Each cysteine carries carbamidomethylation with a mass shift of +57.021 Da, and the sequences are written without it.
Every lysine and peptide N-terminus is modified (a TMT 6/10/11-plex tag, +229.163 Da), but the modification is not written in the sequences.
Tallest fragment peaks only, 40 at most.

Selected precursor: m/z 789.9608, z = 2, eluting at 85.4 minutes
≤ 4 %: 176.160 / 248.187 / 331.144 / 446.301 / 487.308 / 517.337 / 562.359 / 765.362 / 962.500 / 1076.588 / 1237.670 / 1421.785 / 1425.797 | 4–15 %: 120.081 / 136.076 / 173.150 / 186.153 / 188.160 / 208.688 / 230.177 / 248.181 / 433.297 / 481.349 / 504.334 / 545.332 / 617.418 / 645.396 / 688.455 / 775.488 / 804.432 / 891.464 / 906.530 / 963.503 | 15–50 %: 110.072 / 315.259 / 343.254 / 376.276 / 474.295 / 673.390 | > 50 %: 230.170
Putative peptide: IMAQMSALQK [confident, 99%]
Mods: only the fixed ones; Molecular formula: C63[13C]8H125N15[15N]2O18S2; Monoisotopic mass: 1577.9039 Da; Mass error: +2.0 ppm; Matched intensity: 70%; Neutral mass: 1577.907 Da; Order not shown by the fragments: none
Matched peaks: whole tag (230.170) | a1 (315.259) | int(MAQ) (331.144) | b1 (343.254) | y1 (376.276) | a2 (446.301) | b2 (474.295) | y2-NH3 (487.308) | y2 (504.334) | a3 (517.337) | b3 (545.332) | y3 (617.418) | a4 (645.396) | b4 (673.390) | y4 (688.455) | y5 (775.488) | b5 (804.432) | b6 (891.464) | y6 (906.530) | b7 (962.500)

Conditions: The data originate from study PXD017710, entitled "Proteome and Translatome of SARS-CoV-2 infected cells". Species: Homo sapiens. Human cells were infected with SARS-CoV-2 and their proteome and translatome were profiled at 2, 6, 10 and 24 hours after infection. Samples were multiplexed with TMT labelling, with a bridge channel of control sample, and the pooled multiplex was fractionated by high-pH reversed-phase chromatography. The sample: run type: fraction series; material: cells; fraction: 8. Protease used: trypsin. Instrument: Q Exactive HF, HCD.